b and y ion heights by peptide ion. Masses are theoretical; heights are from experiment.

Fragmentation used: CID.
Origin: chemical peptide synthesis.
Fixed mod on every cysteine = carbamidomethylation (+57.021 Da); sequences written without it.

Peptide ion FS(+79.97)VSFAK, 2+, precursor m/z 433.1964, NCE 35
<peaks>
[147.113,40] = y1
[218.150,50] = y2
[315.074,180] = b2
[365.218,40] = y3
[414.142,20] = b3
[452.250,210] = y4
[551.319,330] = y5
[648.243,999] = b5
[718.317,120] = y6
[719.280,40] = b6
</peaks>

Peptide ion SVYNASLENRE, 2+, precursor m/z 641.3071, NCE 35
<peaks>
[187.108,20] = b2
[304.162,70] = y2
[350.171,90] = b3
[418.204,310] = y3
[464.214,80] = b4
[466.725,20] = y8++
[535.251,360] = b5
[547.247,569] = y4
[548.257,999] = y9++
[567.781,380] = b10++
[597.791,30] = y10++
[622.283,90] = b6
[660.331,300] = y5
[735.367,90] = b7
[747.363,869] = y6
[818.400,300] = y7
[864.410,100] = b8
[932.443,280] = y8
[978.453,30] = b9
[1095.506,220] = y9
[1134.554,40] = b10
</peaks>

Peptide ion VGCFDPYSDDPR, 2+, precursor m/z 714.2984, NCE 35
<peaks>
[272.172,939] = y2
[317.128,80] = b3
[387.199,20] = y3
[425.190,10] = y7++
[464.196,60] = b4
[502.226,20] = y4
[579.223,350] = b5
[589.258,70] = y5
[636.253,110] = y10++
[664.764,40] = y11++
[752.321,20] = y6
[839.339,90] = b7
[849.374,519] = y7
[926.371,20] = b8
[964.401,200] = y8
[1041.398,60] = b9
[1111.469,120] = y9
[1156.425,999] = b10
</peaks>

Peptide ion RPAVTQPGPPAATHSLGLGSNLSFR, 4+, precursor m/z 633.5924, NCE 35
<peaks>
[212.637,20] = b4++
[254.161,40] = b2
[263.161,30] = b5++
[318.677,110] = y5++
[322.187,20] = y2
[325.198,20] = b3
[327.190,80] = b6++
[375.716,50] = b7++
[390.704,10] = y7++
[404.227,110] = b8++
[409.219,90] = y3
[424.267,100] = b4
[447.246,20] = y8++
[452.754,140] = b9++
[475.756,20] = y9++
[487.260,10] = y14+++
[501.280,20] = b10++
[522.303,50] = y4
[525.314,50] = b5
[532.298,10] = y10++
[536.799,60] = b11++
[546.962,20] = b17+++
[572.317,20] = b12++
[575.814,999] = y11++
[584.657,130] = b18+++
[594.648,20] = y18+++
[603.664,40] = b19+++
[622.841,90] = b13++
[626.999,50] = y19+++
[644.344,20] = y12++
[653.373,440] = b6
[669.685,30] = y20+++
[670.689,30] = b21+++
[691.370,20] = b14++
[694.868,20] = y13++
[703.368,40] = y21+++
[708.383,110] = b22+++
[723.378,40] = y6
[730.386,40] = y14++
[734.886,20] = b15++
[736.390,30] = y22+++
[737.394,30] = b23+++
[750.426,20] = b7
[760.069,20] = y23+++
[765.905,20] = y15++
[780.400,130] = y7
[786.417,20] = b24+++
[791.428,40] = b16++
[792.420,20] = y24+++
[807.447,220] = b8
[814.431,400] = y16++
[819.939,50] = b17++
[862.958,599] = y17++
[876.481,50] = b18++
[891.468,120] = y18++
[893.484,30] = y8
[904.992,20] = b19++
[939.995,719] = y19++
[950.505,40] = y9
[1005.529,20] = b21++
</peaks>

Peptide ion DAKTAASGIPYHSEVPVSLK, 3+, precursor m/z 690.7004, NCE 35
<peaks>
[260.197,10] = y2
[272.179,10] = y5++
[315.166,70] = b3
[347.229,30] = y3
[408.217,10] = b9++
[416.214,100] = b4
[429.750,20] = y8++
[487.251,60] = b5
[498.280,200] = y9++
[543.350,170] = y5
[558.288,100] = b6
[579.811,30] = y10++
[606.804,140] = b12++
[628.338,999] = y11++
[642.419,80] = y6
[645.320,60] = b7
[650.320,60] = b13++
[684.880,60] = y12++
[702.342,40] = b8
[713.390,120] = y13++
[714.841,40] = b14++
[756.906,220] = y14++
[764.376,90] = b15++
[771.461,80] = y7
[792.425,310] = y15++
[812.902,20] = b16++
[815.426,220] = b9
[827.944,200] = y16++
[858.493,250] = y8
[862.436,20] = b17++
[878.467,779] = y17++
[905.952,70] = b18++
[942.515,50] = y18++
[962.494,80] = b19++
[978.033,10] = y19++
[995.552,90] = y9
[1075.542,50] = b11
[1158.615,50] = y10
[1255.668,160] = y11
</peaks>

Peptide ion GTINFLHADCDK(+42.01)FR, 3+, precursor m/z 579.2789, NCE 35
<peaks>
[322.187,60] = y2
[384.179,40] = y5++
[386.203,20] = b4
[441.692,20] = y6++
[477.211,30] = y7++
[485.243,40] = b9++
[492.293,40] = y3
[533.272,60] = b5
[545.740,140] = y8++
[565.258,60] = b10++
[602.282,330] = y9++
[607.320,60] = y4
[622.772,20] = b11++
[646.356,20] = b6
[675.817,260] = y10++
[707.825,60] = b12++
[732.838,999] = y11++
[767.350,50] = y5
[781.359,50] = b13++
[783.415,10] = b7
[789.380,519] = y12++
[882.377,20] = y6
[953.415,30] = y7
[969.479,10] = b9
</peaks>

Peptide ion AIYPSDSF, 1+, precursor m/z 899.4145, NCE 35
<peaks>
[552.230,999] = y5
[647.304,50] = b6
[715.293,400] = y6
[734.336,150] = b7
</peaks>